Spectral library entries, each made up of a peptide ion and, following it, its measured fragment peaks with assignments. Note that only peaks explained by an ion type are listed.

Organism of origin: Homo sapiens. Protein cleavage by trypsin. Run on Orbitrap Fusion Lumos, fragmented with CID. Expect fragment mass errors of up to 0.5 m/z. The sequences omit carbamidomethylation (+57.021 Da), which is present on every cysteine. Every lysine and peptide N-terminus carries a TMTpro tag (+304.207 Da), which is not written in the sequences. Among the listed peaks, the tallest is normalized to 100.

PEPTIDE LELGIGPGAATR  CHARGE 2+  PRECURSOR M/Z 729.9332
418.39 41 b(1)
547.35 54 b(2)
572.41 14 y(6)
612.33 10 y(7)-NH3
629.33 49 y(7)
632.36 9 a(3)
660.42 34 b(3)
699.39 18 b(4)-H2O
717.47 39 b(4)
718.55 7 b(4) isotope
720.98 100 precursor-H2O++
742.36 15 y(8)
799.46 54 y(9)
830.48 60 b(5)
887.47 36 b(6)
912.48 60 y(10)
1041.60 74 y(11)
1042.61 14 y(11) isotope
1112.71 10 b(9)
1183.76 8 b(10)
1284.71 9 b(11)
How sure: very high